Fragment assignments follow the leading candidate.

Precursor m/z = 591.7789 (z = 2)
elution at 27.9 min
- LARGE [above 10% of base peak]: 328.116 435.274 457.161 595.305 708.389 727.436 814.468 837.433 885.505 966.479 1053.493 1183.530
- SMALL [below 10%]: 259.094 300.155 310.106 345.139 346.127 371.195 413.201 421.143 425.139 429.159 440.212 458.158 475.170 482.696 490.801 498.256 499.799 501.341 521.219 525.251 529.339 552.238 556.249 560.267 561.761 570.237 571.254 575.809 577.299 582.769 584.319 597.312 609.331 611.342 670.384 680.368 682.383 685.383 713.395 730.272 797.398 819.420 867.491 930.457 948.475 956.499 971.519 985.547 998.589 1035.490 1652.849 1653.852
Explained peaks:
ion	m/z
y3+ +FLR	435.274
y4+ +C[+57.0215]	595.305
y5+ +L	708.389
y6+ +E	837.433
y7+ +E	966.479
b3+ +ESE	346.127
b4+ +E	475.170
y4-H2O+	577.299
y6-H2O+	819.420
y7-H2O+	948.475
y8-H2O+	1035.490
b3-H2O+	328.116
b4-H2O+	457.161
b6-H2O+	730.272
precursor-H2O++	582.769
int. EE	259.094
Candidate: ESEELC[+57.0215]FLR
Reliability: very strong
Next best: -
Theoretical neutral mass: 1181.5387 Da; Error: +3.9 ppm; Matched intensity: 44%; Backbone bonds with an ion: 5 of 8; Precursor neutral mass: 1181.543 Da; Order not shown by the fragments: E1-S2, F7-R9

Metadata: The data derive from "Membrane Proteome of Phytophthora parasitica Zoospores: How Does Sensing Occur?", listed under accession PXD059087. This sample is of Phytophthora nicotianae origin. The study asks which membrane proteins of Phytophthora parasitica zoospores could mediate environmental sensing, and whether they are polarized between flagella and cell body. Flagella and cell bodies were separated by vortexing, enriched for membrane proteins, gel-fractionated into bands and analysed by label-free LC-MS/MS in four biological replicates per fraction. Experimental condition: material: zoospore flagella membrane fraction; time: zoospore stage; medium: V8 liquid medium, then 2% water agar for 7 days, zoospores released in water; extract: membrane-enriched (Mem-PER), SDS-PAGE gel band in-gel tryptic digest. Proteins were proteolysed with trypsin. Instrument used: timsTOF Pro.